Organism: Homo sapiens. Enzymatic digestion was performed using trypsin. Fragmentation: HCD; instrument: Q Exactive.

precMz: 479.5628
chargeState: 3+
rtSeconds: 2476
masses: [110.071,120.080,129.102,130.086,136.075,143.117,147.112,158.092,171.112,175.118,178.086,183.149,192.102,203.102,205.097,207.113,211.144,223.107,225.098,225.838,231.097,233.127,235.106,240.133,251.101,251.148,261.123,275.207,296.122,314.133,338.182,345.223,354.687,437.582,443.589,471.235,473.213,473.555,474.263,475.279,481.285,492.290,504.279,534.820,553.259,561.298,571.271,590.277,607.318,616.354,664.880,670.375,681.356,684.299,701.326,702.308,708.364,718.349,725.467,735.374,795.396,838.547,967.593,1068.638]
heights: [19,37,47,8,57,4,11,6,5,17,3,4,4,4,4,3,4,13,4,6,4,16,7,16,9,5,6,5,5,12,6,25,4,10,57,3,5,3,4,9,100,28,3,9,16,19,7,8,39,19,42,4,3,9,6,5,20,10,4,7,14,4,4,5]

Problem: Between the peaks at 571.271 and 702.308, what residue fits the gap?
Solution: A residue mass of 131.040, that of methionine (M), matches the observed gap of 131.037.

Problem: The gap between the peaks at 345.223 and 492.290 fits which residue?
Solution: The two peaks differ by 147.067; this matches phenylalanine (F), residue mass 147.068.

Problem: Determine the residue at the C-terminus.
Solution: That is arginine (R).

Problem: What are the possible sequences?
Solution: EKPTDMQN[+0.9840]FGLR
How sure: near certain, 99%

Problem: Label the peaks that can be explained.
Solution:
175.12,y1
345.22,y3
492.29,y4
607.32,y5
735.37,y6
590.28,y10^2+
571.27,b5
702.31,b6
158.09,y1-NH3
718.35,y6-NH3
240.13,b2-H2O
553.26,b5-H2O
684.30,b6-H2O
473.56,precursor-H2O^3+
296.12,int PTD-H2O
314.13,int PTD
120.08,imm. F

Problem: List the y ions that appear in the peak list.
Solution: y1, y3, y4, y5, y6 and y10.